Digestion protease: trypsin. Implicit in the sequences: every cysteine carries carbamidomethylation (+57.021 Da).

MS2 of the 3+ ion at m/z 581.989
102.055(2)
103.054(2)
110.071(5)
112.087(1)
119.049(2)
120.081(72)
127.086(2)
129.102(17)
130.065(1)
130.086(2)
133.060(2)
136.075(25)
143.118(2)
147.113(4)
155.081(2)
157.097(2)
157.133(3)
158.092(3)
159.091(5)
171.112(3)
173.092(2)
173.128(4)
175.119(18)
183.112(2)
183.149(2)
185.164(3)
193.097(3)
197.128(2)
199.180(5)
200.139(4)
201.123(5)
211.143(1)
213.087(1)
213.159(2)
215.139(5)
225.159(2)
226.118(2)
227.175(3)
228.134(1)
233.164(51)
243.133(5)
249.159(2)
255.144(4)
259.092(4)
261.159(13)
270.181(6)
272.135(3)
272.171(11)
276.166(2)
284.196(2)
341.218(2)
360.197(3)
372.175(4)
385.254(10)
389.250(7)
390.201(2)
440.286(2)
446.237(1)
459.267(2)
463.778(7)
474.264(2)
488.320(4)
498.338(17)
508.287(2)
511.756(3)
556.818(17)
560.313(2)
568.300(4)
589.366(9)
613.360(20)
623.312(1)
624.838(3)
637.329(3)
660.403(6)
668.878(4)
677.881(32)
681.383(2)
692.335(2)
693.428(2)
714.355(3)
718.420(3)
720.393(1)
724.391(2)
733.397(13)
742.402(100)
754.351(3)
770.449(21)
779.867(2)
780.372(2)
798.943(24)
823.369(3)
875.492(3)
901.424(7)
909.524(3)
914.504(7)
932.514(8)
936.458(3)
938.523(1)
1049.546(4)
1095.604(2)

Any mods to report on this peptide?
Modifications to report: none.

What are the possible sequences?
{"FLEELWRPLTVANR": "secure, 99%"}

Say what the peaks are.
102.055 is immonium E, 112.087 is immonium R-NH3, 120.081 is immonium F, 143.118 is internal-VA-CO, 158.092 is y1-NH3, 159.091 is immonium W, 171.112 is internal-VA, 173.128 is internal-TV-CO, 175.119 is y1, 183.112 is internal-TV-H2O, 183.149 is internal-PL-CO, 197.128 is internal-LT-H2O, 201.123 is internal-TV, 211.143 is internal-PL, 215.139 is internal-LT, 233.164 is a2, 243.133 is internal-LE, 259.092 is internal-EE, 261.159 is b2, 272.135 is y2-NH3, 360.197 is y3, 372.175 is internal-LEE, 390.201 is b3, 459.267 is y4, 463.778 is y8²⁺, 556.818 is y9²⁺, 560.313 is y5, 613.360 is y10²⁺, 668.878 is y11-H2O²⁺, 677.881 is y11²⁺, 733.397 is y12-H2O²⁺, 742.402 is y12²⁺, 770.449 is y7, 798.943 is y13²⁺, 909.524 is y8-NH3, 1095.604 is y9-NH3

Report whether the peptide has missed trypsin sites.
None.

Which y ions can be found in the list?
y1, y3, y4, y5, y7, y8, y9, y10, y11, y12 and y13.

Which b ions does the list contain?
b2 and b3.